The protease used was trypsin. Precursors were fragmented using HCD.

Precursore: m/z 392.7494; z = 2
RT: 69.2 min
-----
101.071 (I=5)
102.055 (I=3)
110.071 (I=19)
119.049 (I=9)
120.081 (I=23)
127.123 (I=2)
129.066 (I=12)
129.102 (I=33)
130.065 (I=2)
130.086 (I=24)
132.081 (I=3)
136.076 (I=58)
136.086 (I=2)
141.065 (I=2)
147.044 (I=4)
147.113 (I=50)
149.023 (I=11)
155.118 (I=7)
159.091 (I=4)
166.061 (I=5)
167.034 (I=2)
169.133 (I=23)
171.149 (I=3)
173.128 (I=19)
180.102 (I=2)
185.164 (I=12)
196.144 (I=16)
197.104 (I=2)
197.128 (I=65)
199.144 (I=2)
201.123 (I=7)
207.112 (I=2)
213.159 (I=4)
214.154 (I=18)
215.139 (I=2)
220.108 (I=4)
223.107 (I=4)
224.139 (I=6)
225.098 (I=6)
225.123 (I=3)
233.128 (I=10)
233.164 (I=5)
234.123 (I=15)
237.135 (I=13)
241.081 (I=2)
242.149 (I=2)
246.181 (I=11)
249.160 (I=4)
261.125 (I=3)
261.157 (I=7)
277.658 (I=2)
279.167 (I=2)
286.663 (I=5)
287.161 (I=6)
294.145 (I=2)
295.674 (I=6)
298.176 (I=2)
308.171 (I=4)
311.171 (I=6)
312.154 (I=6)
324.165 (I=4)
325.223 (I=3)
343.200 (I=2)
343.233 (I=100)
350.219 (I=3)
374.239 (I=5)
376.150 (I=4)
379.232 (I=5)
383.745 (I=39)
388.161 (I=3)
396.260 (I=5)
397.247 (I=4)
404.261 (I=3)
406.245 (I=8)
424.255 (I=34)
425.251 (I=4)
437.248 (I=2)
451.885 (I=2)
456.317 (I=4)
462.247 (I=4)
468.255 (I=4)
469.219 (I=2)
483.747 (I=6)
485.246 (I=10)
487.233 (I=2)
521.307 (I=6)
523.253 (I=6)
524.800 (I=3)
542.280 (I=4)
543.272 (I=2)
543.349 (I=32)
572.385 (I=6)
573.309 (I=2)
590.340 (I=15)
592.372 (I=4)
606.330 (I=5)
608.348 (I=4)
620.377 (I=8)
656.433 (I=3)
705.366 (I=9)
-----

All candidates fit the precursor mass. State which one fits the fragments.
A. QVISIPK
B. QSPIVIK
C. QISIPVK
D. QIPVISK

It's C: QISIPVK. The b and y ion matches total 2 for A, 2 for B, 7 for C and 4 for D.

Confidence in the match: 99%
Fragment annotation: 101.071 = a1, 129.102 = y1-H2O, 130.086 = y1-NH3, 147.113 = y1, 214.154 = a2, 224.139 = b2-H2O, 225.123 = b2-NH3, 242.149 = b2, 246.181 = y2, 298.176 = internal SIP, 311.171 = b3-H2O, 312.154 = b3-NH3, 325.223 = y3-H2O, 343.233 = y3, 383.745 = parent-H2O^2+, 397.247 = internal SIPV, 424.255 = b4-H2O, 456.317 = y4, 521.307 = b5-H2O, 543.349 = y5, 620.377 = b6-H2O, 656.433 = y6